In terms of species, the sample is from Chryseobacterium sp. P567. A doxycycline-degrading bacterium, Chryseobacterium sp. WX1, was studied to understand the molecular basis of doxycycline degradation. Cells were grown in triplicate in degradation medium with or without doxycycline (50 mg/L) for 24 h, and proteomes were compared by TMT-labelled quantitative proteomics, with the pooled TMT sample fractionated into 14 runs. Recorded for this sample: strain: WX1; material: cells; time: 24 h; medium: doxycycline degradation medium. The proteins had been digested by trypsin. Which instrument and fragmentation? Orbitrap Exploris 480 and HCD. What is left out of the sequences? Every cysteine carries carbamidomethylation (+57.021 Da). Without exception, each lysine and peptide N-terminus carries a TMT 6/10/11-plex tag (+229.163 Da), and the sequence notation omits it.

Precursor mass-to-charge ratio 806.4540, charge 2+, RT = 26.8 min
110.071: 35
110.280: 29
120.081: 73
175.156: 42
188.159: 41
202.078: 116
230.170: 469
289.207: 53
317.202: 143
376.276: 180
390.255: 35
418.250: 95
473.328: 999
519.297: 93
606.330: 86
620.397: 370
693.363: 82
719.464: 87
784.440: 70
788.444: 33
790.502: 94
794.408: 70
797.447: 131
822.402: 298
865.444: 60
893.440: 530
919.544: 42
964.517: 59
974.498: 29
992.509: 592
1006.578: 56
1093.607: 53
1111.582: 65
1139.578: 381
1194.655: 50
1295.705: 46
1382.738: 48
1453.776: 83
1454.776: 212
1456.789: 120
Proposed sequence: STTSSEAVFPK
Probability correct: 0.99
Could also be: none
Modified residues: only the fixed ones; Chemical formula: C66[13C]8H120N14[15N]2O23; Calculated monoisotopic mass: 1610.8921 Da; Matched intensity: 87%; Cleavages seen: 10 of 10; Specificity: one end was not made by the enzyme; Order taken from the database: none
Explained peaks: 120.081 = imm F; 230.170 = cleaved tag; 289.207 = a1; 317.202 = b1; 376.276 = y1; 390.255 = a2; 418.250 = b2; 473.328 = y2; 519.297 = b3; 606.330 = b4; 620.397 = y3; 693.363 = b5; 719.464 = y4; 790.502 = y5; 794.408 = a6; 797.447 = p-H2O²⁺; 822.402 = b6; 865.444 = a7; 893.440 = b7; 919.544 = y6; 964.517 = a8; 974.498 = b8-H2O; 992.509 = b8; 1006.578 = y7; 1093.607 = y8; 1111.582 = a9; 1139.578 = b9; 1194.655 = y9; 1295.705 = y10